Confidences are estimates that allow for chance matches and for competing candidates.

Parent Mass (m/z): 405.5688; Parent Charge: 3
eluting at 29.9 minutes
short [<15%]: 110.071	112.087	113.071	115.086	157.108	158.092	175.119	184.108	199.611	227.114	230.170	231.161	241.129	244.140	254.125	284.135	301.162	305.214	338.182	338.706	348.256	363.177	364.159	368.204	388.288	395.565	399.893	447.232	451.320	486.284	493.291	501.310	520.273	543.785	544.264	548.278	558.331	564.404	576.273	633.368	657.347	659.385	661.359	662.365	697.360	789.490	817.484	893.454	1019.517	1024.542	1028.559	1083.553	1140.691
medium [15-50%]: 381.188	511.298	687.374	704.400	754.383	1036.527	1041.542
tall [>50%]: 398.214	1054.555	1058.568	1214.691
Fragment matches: 175.119 [y1]; 244.140 [y2]; 301.162 [y3]; 398.214 [y4]; 199.611 [y4(2+)]; 511.298 [y5]; 697.360 [y7]; 754.383 [y8]; 231.161 [b1(2+)]; 704.400 [b4]; 817.484 [b5]; 486.284 [b7(2+)]; 157.108 [y1-18]; 158.092 [y1-17]; 227.114 [y2-17]; 284.135 [y3-17]; 381.188 [y4-17]; 493.291 [y5-18]; 501.310 [b2-17]; 558.331 [b3-17]; 687.374 [b4-17]; 789.490 [a5]; 399.893 [precursor-17(3+)]; 1214.691 [precursor]; 112.087 [R-17 immonium]; 305.214 [intact tag]
Leading candidate: [TMTpro]-RGGELPGS[Dehydrated]R
Match confidence: 0.90
Other contenders: n/a
Modified residues: a TMTpro tag on the N-terminus and dehydration on S8 | Precursor mass error: -0.5 ppm | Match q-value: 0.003 | Observed mass: 1213.685 Da

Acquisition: The material is from Rattus norvegicus. Conditions of this sample: material: hippocampus; time: aged (70 weeks old at start); extract: phosphopeptide enrichment; tmt mix: ethanol gavage and water gavage rats; fraction: 4. Digestion was done with trypsin. These spectra were measured on Q Exactive HF.